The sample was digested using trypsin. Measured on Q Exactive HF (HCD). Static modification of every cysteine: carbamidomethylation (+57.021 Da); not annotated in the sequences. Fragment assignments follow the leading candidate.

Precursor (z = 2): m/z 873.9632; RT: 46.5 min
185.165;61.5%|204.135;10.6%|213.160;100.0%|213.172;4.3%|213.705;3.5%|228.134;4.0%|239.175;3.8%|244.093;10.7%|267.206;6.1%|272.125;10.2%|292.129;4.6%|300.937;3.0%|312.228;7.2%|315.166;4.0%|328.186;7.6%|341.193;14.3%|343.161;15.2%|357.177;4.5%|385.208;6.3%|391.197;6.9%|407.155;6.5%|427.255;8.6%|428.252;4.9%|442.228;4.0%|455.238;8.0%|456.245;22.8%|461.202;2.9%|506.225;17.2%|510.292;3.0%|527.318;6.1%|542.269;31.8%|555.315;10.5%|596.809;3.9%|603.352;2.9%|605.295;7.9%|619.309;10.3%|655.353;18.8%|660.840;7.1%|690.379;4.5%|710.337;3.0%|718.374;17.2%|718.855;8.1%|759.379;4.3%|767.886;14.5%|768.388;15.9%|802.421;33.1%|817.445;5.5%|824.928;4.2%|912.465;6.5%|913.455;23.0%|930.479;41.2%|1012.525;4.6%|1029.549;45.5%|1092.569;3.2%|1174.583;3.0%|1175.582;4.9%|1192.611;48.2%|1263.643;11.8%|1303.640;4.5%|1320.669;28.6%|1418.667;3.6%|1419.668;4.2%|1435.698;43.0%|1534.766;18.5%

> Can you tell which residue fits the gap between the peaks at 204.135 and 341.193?
Peak-to-peak difference 137.058; matches histidine (H), residue mass 137.059.

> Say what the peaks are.
185.165 a2, 204.135 y2, 213.160 b2, 228.134 internal VQ, 244.093 internal DGA, 272.125 internal VDG, 292.129 internal GAY, 312.228 b3, 315.166 internal LSN, 328.186 internal LVD, 341.193 y3, 343.161 internal VDGA, 385.208 internal LVDG, 391.197 internal YVQ, 407.155 internal DGAY, 427.255 b4, 455.238 y4, 527.318 a6, 542.269 y5, 555.315 b6, 596.809 y10^2, 655.353 y6, 660.840 y12^2, 690.379 a7, 718.374 b7, 759.379 y14-17^2, 767.886 y14^2, 768.388 y14^2+i, 802.421 y7, 817.445 b8, 912.465 y8-18, 913.455 y8-17, 930.479 y8, 1012.525 y9-17, 1029.549 y9, 1092.569 b10, 1175.582 y10-17, 1192.611 y10, 1263.643 y11, 1303.640 y12-17, 1320.669 y12, 1418.667 y13-17, 1419.668 y13-17+i, 1435.698 y13, 1534.766 y14

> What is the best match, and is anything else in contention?
VLVDGAYVQFLSNHGK
Est. probability: 99%
Could also be: none in contention

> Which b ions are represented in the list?
b2, b3, b4, b6, b7, b8 and b10.

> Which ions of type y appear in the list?
y2, y3, y4, y5, y6, y7, y8, y9, y10, y11, y12, y13 and y14.